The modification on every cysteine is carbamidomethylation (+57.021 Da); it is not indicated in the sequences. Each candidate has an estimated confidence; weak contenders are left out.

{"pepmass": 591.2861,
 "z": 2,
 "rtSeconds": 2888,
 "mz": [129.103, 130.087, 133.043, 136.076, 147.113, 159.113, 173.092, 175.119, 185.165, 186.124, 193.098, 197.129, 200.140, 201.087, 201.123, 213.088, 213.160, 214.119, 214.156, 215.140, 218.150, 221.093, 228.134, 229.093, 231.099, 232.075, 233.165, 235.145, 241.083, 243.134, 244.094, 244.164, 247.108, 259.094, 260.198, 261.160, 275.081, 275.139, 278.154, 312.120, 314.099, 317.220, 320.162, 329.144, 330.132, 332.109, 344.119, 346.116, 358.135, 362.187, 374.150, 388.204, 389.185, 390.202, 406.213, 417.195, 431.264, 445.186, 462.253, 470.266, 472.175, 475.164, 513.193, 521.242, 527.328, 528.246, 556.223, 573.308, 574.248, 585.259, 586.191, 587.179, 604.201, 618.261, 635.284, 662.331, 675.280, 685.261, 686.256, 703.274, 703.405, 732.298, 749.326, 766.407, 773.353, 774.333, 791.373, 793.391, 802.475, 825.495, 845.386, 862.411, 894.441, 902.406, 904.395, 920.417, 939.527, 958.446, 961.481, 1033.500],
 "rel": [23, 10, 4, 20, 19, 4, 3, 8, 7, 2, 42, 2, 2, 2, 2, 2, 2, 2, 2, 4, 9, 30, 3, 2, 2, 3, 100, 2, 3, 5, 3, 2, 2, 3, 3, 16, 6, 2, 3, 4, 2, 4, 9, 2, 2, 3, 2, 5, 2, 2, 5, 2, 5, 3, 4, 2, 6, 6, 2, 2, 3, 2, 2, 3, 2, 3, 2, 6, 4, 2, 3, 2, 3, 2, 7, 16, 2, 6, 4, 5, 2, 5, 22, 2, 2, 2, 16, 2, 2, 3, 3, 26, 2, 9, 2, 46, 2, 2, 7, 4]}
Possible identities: {"GYVLNNDQMK": "almost certain, 99%"}
Mods: none; Monoisotopic mass: 1180.5547 Da; From protein: Pyridoxal kinase (Pdxk, Q1PCB1); Precursor neutral mass: 1180.558 Da; Residues the ladder does not order: G1-Y2
Identified fragments:
* 129.10 = y1-18
* 130.09 = y1-17
* 136.08 = imm(Y)
* 147.11 = y1
* 193.10 = a2
* 221.09 = b2
* 278.15 = y2
* 320.16 = b3
* 344.12 = internal NND
* 358.14 = internal NDQ
* 388.20 = y3-18
* 389.19 = y3-17
* 406.21 = y3
* 521.24 = y4
* 618.26 = y5-17
* 635.28 = y5
* 732.30 = y6-17
* 749.33 = y6
* 845.39 = y7-17
* 862.41 = y7
* 961.48 = y8

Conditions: Sample from Bombyx mori. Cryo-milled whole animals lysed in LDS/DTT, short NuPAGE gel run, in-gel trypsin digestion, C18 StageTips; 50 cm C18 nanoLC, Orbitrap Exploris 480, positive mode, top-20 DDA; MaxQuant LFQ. Sample details: material: whole animal; time: pupa, day 3 post-pupation; stage: pupa. Proteins were proteolysed with trypsin. The instrument was Orbitrap Exploris 480, and the fragmentation method was HCD.